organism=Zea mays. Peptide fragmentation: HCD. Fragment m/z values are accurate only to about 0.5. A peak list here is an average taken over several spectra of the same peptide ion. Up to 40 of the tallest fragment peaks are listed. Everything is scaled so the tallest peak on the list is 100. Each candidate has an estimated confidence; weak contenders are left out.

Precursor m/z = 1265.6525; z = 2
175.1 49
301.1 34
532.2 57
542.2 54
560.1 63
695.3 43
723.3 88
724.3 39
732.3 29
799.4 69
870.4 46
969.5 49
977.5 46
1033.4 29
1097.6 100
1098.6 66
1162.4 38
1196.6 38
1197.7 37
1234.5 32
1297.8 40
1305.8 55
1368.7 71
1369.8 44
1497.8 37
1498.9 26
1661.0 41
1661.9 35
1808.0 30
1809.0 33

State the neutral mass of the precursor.
That works out to 2529.290 Da: (m/z − 1.00728) × 2.

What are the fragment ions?
y1 +R (175.1); y7 (799.4); y9 +GL (969.5); y11 +GA (1097.6); y12 +V (1196.6); y13 +T (1297.8); y14 +A (1368.7); y15 +E (1497.8); y16 +Y (1661.0); y17 +F (1808.0); b5 (560.1); b6 +Y (723.3); b7 +F (870.4); b8 +Y (1033.4); b9 +E (1162.4); b5-H2O (542.2); a5 (532.2); a6 (695.3); b6 M+1 (724.3); y11 M+1 (1098.6); y14 M+1 (1369.8); y15 M+1 (1498.9); y16 M+1 (1661.9); y17 M+1 (1809.0)

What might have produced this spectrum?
{"ASYTHYFYEATVGAGLPIISTLR": 0.99}

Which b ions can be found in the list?
b5, b6, b7, b8 and b9.

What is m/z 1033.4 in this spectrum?
The annotation at m/z 1033.4 is b8, which stands for the first 8 residues (ASYTHYFY), charge 1+.

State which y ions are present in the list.
y1, y7, y9, y11, y12, y13, y14, y15, y16 and y17.

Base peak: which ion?
m/z 1097.6 is due to y11, that is, the last 11 residues (GAGLPIISTLR), charge 1+.